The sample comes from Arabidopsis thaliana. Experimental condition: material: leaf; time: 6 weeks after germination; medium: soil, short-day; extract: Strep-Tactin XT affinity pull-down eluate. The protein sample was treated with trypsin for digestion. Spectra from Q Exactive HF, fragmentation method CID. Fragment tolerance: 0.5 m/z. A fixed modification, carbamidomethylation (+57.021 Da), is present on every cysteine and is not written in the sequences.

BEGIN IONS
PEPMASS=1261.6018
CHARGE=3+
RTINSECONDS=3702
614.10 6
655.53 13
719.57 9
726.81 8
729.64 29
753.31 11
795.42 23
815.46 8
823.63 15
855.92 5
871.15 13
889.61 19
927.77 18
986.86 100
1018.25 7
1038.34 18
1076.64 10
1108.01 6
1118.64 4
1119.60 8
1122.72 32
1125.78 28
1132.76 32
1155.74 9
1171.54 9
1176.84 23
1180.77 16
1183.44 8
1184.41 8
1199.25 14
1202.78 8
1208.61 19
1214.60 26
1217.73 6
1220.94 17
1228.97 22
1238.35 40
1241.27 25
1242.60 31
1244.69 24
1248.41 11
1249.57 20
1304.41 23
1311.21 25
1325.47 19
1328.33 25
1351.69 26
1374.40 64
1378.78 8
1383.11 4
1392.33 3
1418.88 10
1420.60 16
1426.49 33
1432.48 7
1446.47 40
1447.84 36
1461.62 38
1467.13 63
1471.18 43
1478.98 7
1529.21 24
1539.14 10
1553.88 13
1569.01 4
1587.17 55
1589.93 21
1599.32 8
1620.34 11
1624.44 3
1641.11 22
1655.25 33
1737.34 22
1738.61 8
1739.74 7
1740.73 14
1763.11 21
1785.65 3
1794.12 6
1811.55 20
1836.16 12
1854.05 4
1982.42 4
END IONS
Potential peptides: {"AVEILEAYEGTLEDDYPPENELIEHTEM(ox)ILYK": "90%"}
Modifications: oxidation on M28 | Molecular formula: C169H256N36O60S | Calculated monoisotopic mass: 3781.7808 Da | Error: +0.7 ppm | Cleavages seen: 11 of 31 | Observed mass: 3781.784 Da | Residues the ladder does not order: V2-E6, G10-T11, L12-E13, D15-Y16, P17-M28, Y31-K32
Annotated peaks:
986.86: y16++
1238.35: y31+++
1447.84: y24++
1125.78: y18++
1529.21: y25++
1304.41: y21++
795.42: y6-NH3
1737.34: b30++
889.61: b8 or y14++
1180.77: b21-H2O++
655.53: b6
1620.34: y27-H2O++
1418.88: b13
1183.44: y19++
1383.11: y23++
1624.44: b28++